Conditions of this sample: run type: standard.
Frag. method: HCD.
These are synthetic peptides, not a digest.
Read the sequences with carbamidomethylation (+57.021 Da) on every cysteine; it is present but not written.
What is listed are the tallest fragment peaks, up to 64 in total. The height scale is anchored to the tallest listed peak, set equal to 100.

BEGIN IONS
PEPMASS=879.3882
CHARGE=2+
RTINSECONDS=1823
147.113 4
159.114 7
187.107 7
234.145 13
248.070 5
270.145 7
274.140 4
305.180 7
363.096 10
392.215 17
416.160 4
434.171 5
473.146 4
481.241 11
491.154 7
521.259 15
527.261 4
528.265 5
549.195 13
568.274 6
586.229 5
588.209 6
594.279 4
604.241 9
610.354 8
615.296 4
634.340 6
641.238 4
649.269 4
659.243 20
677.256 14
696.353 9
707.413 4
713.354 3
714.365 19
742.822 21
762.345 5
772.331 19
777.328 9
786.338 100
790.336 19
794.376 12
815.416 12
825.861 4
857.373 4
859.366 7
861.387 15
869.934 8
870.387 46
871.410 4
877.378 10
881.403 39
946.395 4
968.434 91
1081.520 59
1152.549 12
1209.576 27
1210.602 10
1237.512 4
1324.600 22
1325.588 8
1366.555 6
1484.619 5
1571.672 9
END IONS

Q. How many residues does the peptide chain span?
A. Peptide length = 17 residues.

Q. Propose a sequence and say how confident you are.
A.
- SVSCDGALSSCIESASK | 99%

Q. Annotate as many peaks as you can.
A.
- 786.338: y15++
- 968.434: y9
- 1081.520: y10
- 870.387: parent-H2O++
- 881.403: y8
- 1209.576: y12
- 1324.600: y13
- 742.822: y14++
- 659.243: b7-H2O
- 772.331: b8-H2O
- 790.336: b8
- 392.215: y4
- 521.259: y5
- 677.256: b7
- 234.145: y2
- 549.195: b5
- 1152.549: y11
- 794.376: y7
- 363.096: internal SCD
- 877.378: b9
- 1571.672: y15
- 777.328: y15-H2O++
- 159.114: a2
- 305.180: y3
- 187.107: b2
- 859.366: b9-H2O
- 588.209: b6-H2O
- 1366.555: b13
- 568.274: y11-NH3++
- 634.340: y6
- 1484.619: y14
- 434.171: b4
- 248.070: internal SC
- 762.345: a8
- 416.160: b4-H2O
- 1237.512: b12
- 274.140: b3
- 946.395: b10-H2O
- 147.113: y1

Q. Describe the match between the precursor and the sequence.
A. The error is +0.6 ppm relative to the theoretical m/z of 879.3877.